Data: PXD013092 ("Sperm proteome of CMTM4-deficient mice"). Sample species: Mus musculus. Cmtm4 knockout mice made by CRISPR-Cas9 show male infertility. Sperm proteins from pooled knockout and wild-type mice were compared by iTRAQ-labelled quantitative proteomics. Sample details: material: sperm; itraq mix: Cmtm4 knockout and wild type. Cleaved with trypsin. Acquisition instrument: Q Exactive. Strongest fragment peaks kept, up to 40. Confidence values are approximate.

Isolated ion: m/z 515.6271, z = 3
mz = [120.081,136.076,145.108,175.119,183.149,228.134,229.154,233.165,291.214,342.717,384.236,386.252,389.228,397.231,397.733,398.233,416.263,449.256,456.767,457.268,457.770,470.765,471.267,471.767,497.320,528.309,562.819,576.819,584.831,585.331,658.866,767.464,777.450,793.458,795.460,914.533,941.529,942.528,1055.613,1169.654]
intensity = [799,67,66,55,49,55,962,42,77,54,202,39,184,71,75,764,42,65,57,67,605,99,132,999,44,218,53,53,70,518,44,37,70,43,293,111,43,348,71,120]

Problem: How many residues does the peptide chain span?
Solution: Residue count: 10.

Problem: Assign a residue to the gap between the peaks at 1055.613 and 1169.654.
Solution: The gap is 114.041, which matches asparagine (N), residue mass 114.043.

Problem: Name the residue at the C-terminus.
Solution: Leucine or isoleucine (L/I).

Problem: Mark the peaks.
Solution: 229.15 -> y_2 +PI, 795.46 -> b_4, 398.23 -> b_4^2, 942.53 -> b_5 +F, 471.77 -> b_5^2, 1055.61 -> b_6 +I, 528.31 -> b_6^2, 1169.65 -> b_7 +N, 585.33 -> b_7^2, 658.87 -> b_8^2 +F, 777.45 -> b_4-H2O, 389.23 -> b_4-H2O^2, 576.82 -> b_7-NH3^2, 767.46 -> a_4, 914.53 -> a_5, 228.13 -> IN internal, 120.08 -> imm. F, 136.08 -> imm. Y, 145.11 -> intact tag

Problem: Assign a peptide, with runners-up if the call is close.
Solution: (itraq4)-K(itraq4)YSQFINFPI
Match probability: 98%

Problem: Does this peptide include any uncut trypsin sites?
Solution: 1 altogether: after K1.

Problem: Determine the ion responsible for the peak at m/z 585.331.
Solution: That's b_7^2 at m/z 585.331, in other words the first 7 residues (KYSQFIN), charge 2+.

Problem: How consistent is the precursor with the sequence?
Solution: Against the calculated m/z of 515.6287, the error is -3.1 ppm.

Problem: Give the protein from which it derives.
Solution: Endoplasmin (Hsp90b1, P08113), residues 270 to 279.